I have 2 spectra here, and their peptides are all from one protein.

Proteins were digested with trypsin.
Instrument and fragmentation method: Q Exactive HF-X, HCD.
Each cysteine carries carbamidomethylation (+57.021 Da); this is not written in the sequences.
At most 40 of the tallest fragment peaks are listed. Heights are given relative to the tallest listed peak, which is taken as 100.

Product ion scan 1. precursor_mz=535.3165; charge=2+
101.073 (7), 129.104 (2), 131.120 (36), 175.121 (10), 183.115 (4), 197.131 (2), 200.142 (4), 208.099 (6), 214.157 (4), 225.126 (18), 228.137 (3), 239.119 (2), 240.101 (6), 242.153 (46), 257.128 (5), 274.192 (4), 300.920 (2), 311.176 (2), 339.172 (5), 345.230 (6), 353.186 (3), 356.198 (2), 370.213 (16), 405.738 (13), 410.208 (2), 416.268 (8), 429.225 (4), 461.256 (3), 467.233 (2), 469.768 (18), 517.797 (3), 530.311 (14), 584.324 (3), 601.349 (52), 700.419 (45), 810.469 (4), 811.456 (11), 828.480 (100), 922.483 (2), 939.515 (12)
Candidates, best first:
- LQQVANAAVR	99%
Fragment annotation:
ion	m/z
immonium Q	101.073
y1	175.121
internal-QV-CO	200.142
a2	214.157
b2-NH3	225.126
internal-QV	228.137
b2	242.153
internal-QQ	257.128
y2	274.192
y3	345.230
b3-NH3	353.186
internal-QQV	356.198
b3	370.213
y4	416.268
y5	530.311
y6-NH3	584.324
y6	601.349
y7	700.419
y8-NH3	811.456
y8	828.480
y9-NH3	939.515

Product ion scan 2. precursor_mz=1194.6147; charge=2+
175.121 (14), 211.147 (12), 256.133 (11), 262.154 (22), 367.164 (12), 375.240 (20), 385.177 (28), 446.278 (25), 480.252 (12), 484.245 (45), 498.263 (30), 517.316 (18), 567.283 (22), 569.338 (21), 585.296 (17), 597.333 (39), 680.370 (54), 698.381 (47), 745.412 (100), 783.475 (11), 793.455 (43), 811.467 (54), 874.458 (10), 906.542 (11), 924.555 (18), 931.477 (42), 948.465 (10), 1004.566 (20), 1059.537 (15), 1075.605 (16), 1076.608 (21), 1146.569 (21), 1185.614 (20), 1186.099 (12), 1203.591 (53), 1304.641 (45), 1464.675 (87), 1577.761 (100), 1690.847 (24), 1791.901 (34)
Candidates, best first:
- LPASEVTILCTGSQGEPMAALSR	99%
Fragment annotation:
ion	m/z
y1	175.121
b2	211.147
internal-PAS	256.133
y2	262.154
y3	375.240
internal-PASE	385.177
y4	446.278
b5-H2O	480.252
internal-PASEV	484.245
b5	498.263
y5	517.316
a6	569.338
internal-PASEVT	585.296
b6	597.333
b7-H2O	680.370
b7	698.381
y7	745.412
a8	783.475
b8-H2O	793.455
b8	811.467
y8	874.458
b9-H2O	906.542
b9	924.555
y9	931.477
y10	1059.537
y11	1146.569
precursor-NH3++	1186.099
y12	1203.591
y13	1304.641
y14	1464.675
y15	1577.761
y16	1690.847
y17	1791.901

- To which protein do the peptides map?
  Ribonuclease J (rnj, A0AAW9K8Y8, Carnobacterium maltaromaticum).

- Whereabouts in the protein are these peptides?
  LQQVANAAVR (239-248), LPASEVTILCTGSQGEPMAALSR (289-311).

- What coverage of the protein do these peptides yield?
  6% of the sequence (33 out of 557 residues).